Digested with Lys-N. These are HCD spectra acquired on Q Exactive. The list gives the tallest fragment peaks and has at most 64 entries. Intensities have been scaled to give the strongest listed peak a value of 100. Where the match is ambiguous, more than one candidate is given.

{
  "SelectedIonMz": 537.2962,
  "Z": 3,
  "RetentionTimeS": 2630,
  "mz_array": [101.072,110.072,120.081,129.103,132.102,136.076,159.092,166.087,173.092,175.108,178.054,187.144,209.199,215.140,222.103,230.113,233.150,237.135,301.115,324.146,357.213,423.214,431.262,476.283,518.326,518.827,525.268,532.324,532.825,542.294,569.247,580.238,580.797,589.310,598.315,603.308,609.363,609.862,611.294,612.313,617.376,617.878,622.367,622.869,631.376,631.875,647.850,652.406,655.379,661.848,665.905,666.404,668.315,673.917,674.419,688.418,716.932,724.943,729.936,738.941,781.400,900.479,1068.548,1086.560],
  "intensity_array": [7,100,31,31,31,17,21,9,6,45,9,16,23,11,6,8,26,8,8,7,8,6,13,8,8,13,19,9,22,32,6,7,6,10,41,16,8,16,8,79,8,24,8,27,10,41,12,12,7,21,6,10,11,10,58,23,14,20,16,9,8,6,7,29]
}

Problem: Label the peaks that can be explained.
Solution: immonium Q 101.072 | immonium H 110.072 | immonium W 159.092 | y2 175.108 | int. DGQ 301.115 | b3 357.213 | int. WHV 423.214 | b5-NH3 525.268 | b5 542.294 | b11-H2O^2+ 603.308 | b11^2+ 612.313 | b6 655.379 | b12^2+ 661.848 | b9 900.479 | b10-H2O 1068.548 | b10 1086.560

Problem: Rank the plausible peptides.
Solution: KLDGQLGSTWHVIVG (0.99)

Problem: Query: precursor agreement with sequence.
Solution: The computed m/z is 537.2947; the error is therefore +2.7 ppm.

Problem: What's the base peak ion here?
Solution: Ion immonium H is the peak at m/z 110.072: the immonium ion of histidine.